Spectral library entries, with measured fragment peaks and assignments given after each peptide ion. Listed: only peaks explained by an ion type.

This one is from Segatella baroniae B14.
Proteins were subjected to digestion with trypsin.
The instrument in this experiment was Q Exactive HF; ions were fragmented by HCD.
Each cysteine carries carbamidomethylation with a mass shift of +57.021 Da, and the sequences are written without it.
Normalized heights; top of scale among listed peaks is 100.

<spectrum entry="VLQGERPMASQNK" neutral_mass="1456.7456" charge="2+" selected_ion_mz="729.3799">
<masses>101.07 102.06 129.10 130.09 147.11 185.16 213.16 216.10 242.15 244.13 261.16 341.22 371.20 372.19 389.21 476.25 526.27 547.29 559.27 614.30 614.79 623.31 660.31 671.34 679.85 683.38 720.38 720.87 758.35 775.38 911.47 931.48 954.52 982.51 1041.55 1051.55 1060.52 1069.55 1100.51 1117.54 1169.61 1197.61 1228.58 1245.61 1283.66 1311.64 1312.64</masses>
<heights>30 6 81 22 40 94 43 5 7 21 81 13 7 15 7 28 7 14 8 7 30 72 7 11 62 44 35 91 8 33 17 16 19 62 12 13 7 51 46 74 41 100 39 57 17 55 56</heights>
<label>"Imm-Q" "Imm-E" "y_1-H2O" "y_1-NH3" "y_1" "a_2" "b_2" "int. SQ" "int. LQ" "y_2-NH3" "y_2" "b_3" "y_3-H2O" "y_3-NH3" "y_3" "y_4" "b_10-H2O²⁺" "y_5" "y_10²⁺" "y_11-H2O²⁺" "y_11-NH3²⁺" "y_11²⁺" "y_6-H2O" "y_12-NH3²⁺" "y_12²⁺" "b_6" "precursor-H2O²⁺" "precursor-NH3²⁺" "y_7-NH3" "y_7" "b_8" "y_8" "a_9" "b_9" "a_10" "b_10-H2O" "y_9" "b_10" "y_10-NH3" "y_10" "a_11" "b_11" "y_11-NH3" "y_11" "a_12" "b_12" "b_12 isotope"</label>
</spectrum>
Confidence: confident, 99%

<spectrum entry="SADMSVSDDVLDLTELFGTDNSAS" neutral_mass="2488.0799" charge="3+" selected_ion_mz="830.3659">
<masses>177.09 256.09 274.10 299.10 317.11 318.09 387.13 388.14 405.14 421.17 459.21 474.16 475.17 476.17 492.18 573.23 591.24 633.25 651.26 660.27 793.31 798.33 890.32 908.33 989.40 1007.40 1102.49 1120.47 1217.49 1235.51 1348.57</masses>
<heights>15 10 100 10 11 20 11 15 11 10 13 25 28 10 23 40 29 10 12 10 14 18 14 29 24 42 11 11 12 49 12</heights>
<label>"y_2" "b_3-H2O" "b_3" "int. DNS-H2O" "int. DNS" "int. SDD" "b_4-H2O" "int. GTDN" "b_4" "int. FGTD" "int. DLTE" "b_5-H2O" "y_5-H2O" "y_5-NH3" "b_5" "b_6-H2O" "b_6" "y_7-H2O" "y_7" "b_7-H2O" "b_8" "y_8" "b_9-H2O" "b_9" "b_10-H2O" "b_10" "b_11-H2O" "b_11" "b_12-H2O" "b_12" "b_13"</label>
</spectrum>
Confidence: confident, 99%

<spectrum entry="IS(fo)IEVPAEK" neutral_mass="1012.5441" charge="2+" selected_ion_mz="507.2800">
<masses>72.08 84.04 84.08 86.10 102.06 129.10 130.09 141.10 147.11 169.10 197.13 201.12 211.11 215.14 229.12 243.13 258.14 276.16 298.14 340.15 347.19 358.16 397.21 426.23 444.24 471.24 525.30 543.31 654.34 672.36 785.44 882.45 900.47</masses>
<heights>7 2 5 100 2 9 3 2 5 3 1 10 2 4 7 6 4 4 9 5 2 3 1 3 51 1 2 13 2 10 6 3 7</heights>
<label>"Imm-V" "Imm-E-H2O" "Imm-K-NH3" "Imm-L/I" "Imm-E" "y_1-H2O" "y_1-NH3" "int. PA-CO" "y_1" "int. PA" "int. VP" "a_2" "b_2-H2O" "int. IE-CO" "b_2" "int. IE" "y_2-H2O" "y_2" "int. PAE" "int. S(fo)IE-H2O" "y_3" "int. S(fo)IE" "int. EVPA" "y_4-H2O" "y_4" "b_4" "y_5-H2O" "y_5" "y_6-H2O" "y_6" "y_7" "y_8-H2O" "y_8"</label>
</spectrum>
Confidence: fairly confident, 85%

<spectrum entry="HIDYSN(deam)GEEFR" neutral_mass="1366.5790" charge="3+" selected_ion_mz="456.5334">
<masses>102.06 110.07 112.09 120.08 136.08 158.09 159.08 175.12 187.07 223.16 226.12 233.09 251.10 251.15 305.16 310.14 322.19 348.17 366.18 433.22 451.23 501.25 529.24 562.26 580.27 598.26 616.27 637.29 734.31 752.32 788.32</masses>
<heights>13 34 3 28 100 12 6 46 7 30 3 12 3 27 8 4 50 21 35 11 54 12 24 6 14 15 7 35 8 15 3</heights>
<label>"Imm-E" "Imm-H" "Imm-R-NH3" "Imm-F" "Imm-Y" "y_1-NH3" "int. GE-CO" "y_1" "int. GE" "a_2" "y_3²⁺" "int. YS-H2O" "int. YS" "b_2" "y_2-NH3" "y_5-H2O²⁺" "y_2" "b_3-H2O" "b_3" "y_3-H2O" "y_3" "a_4" "b_4" "y_4-H2O" "y_4" "b_5-H2O" "b_5" "y_5" "y_6-H2O" "y_6" "b_7"</label>
</spectrum>
Confidence: confident, 99%